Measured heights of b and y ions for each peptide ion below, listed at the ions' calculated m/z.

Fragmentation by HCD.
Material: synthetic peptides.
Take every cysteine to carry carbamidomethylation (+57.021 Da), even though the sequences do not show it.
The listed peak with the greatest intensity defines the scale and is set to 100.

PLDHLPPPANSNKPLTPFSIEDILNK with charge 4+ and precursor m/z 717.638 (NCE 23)
147.113 | 8% y1 / 211.144 | 4% b2 / 244.166 | 1% y4^2+ / 261.156 | 16% y2 / 288.661 | 2% b5^2+ / 326.171 | 2% b3 / 337.187 | 14% b6^2+ / 366.200 | 1% y6^2+
374.240 | 10% y3 / 385.713 | 27% b7^2+ / 422.742 | 16% y7^2+ / 434.240 | 8% b8^2+ / 463.230 | 6% b4 / 466.258 | 11% y8^2+ / 469.758 | 17% b9^2+ / 487.324 | 7% y4
526.780 | 11% b10^2+ / 531.291 | 2% b15^3+ / 564.974 | 15% b16^3+ / 570.296 | 7% b11^2+ / 576.314 | 43% b5 / 588.319 | 100% y10^2+ / 597.325 | 17% b17^3+ / 602.351 | 29% y5
627.317 | 3% b12^2+ / 638.843 | 5% y11^2+ / 646.348 | 11% b18^3+ / 673.367 | 11% b6 / 675.358 | 18% b19^3+ / 691.365 | 7% b13^2+ / 695.385 | 2% y12^2+ / 700.044 | 3% y19^3+
731.393 | 63% y6 / 732.395 | 26% y20^3+ / 756.067 | 2% b21^3+ / 764.746 | 13% y21^3+ / 770.420 | 4% b7 / 794.409 | 6% b22^3+ / 796.433 | 8% b15^2+ / 844.477 | 17% y7
846.957 | 77% b16^2+ / 908.496 | 3% y16^2+ / 931.509 | 35% y8 / 938.509 | 6% b9 / 965.518 | 8% y17^2+ / 969.018 | 10% b18^2+ / 1001.036 | 3% y18^2+ / 1012.534 | 12% b19^2+
1049.563 | 5% y19^2+ / 1078.578 | 8% y9 / 1175.631 | 7% y10 / 1191.110 | 2% b22^2+

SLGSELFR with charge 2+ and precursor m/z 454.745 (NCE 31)
175.119 | 5% y1 / 201.123 | 13% b2 / 258.145 | 2% b3 / 322.187 | 2% y2 / 326.177 | 1% y5^2+ / 345.177 | 1% b4 / 411.229 | 1% y7^2+ / 435.271 | 6% y3
564.314 | 5% y4 / 651.346 | 9% y5 / 708.367 | 100% y6 / 821.452 | 1% y7

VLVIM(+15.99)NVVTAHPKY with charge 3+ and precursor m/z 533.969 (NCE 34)
182.081 | 27% y1 / 213.160 | 100% b2 / 272.648 | 2% y4^2+ / 310.176 | 6% y2 / 312.228 | 15% b3 / 358.690 | 2% y6^2+ / 407.229 | 54% y3 / 408.224 | 11% y7^2+
425.312 | 4% b4 / 457.758 | 2% y8^2+ / 514.780 | 3% y9^2+ / 544.288 | 15% y4 / 572.348 | 5% b5 / 588.298 | 24% y10^2+ / 615.325 | 10% y5 / 644.840 | 21% y11^2+
686.391 | 10% b6 / 694.374 | 12% y12^2+ / 716.373 | 46% y6 / 750.916 | 3% y13^2+ / 785.459 | 4% b7 / 815.441 | 60% y7 / 914.509 | 9% y8 / 1028.552 | 24% y9
1175.588 | 10% y10 / 1288.672 | 2% y11